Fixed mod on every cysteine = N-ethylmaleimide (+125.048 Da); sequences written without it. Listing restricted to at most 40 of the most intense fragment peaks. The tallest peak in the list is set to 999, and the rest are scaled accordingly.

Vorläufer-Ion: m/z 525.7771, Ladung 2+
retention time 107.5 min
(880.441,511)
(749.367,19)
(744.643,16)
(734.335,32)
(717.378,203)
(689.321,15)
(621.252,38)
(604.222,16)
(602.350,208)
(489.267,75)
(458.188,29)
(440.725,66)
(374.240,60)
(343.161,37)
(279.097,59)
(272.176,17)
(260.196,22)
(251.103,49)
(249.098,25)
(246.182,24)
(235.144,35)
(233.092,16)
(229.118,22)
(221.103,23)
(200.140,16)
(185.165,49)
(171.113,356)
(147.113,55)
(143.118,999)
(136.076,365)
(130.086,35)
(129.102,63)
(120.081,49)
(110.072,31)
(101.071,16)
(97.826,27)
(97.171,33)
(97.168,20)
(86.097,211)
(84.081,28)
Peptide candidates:
* AVYDLDNIK, 0.99
PTMs: none
Molecular formula: C47H75N11O16
Calculated mass: 1049.5393 Da
Precursor mass error: +0.3 ppm
Matched intensity: 87%
Bonds covered: 7 of 8
From protein: UDP-glucose:glycoprotein glucosyltransferase (Uggt, Q09332)
Organism: Drosophila melanogaster
Matched peaks:
- 84.081: imm(K-NH3)
- 86.097: imm(L/I)
- 129.102: y1-H2O
- 130.086: y1-NH3
- 136.076: imm(Y)
- 143.118: a2
- 147.113: y1
- 171.113: b2
- 229.118: int(DL)
- 251.103: int(YD-CO)
- 260.196: y2
- 279.097: int(YD)
- 343.161: int(LDN)
- 374.240: y3
- 440.725: y7 2+
- 458.188: int(DLDN)
- 489.267: y4
- 602.350: y5
- 717.378: y6
- 880.441: y7

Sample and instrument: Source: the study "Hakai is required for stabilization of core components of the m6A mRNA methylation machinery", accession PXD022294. Source organism: Drosophila melanogaster. Experimental condition: strain: S2R+; material: cells; genotype: control knockdown (lacZ dsRNA). Proteolysis was carried out with trypsin. Tandem mass spectra were obtained on Q Exactive Plus by means of HCD fragmentation.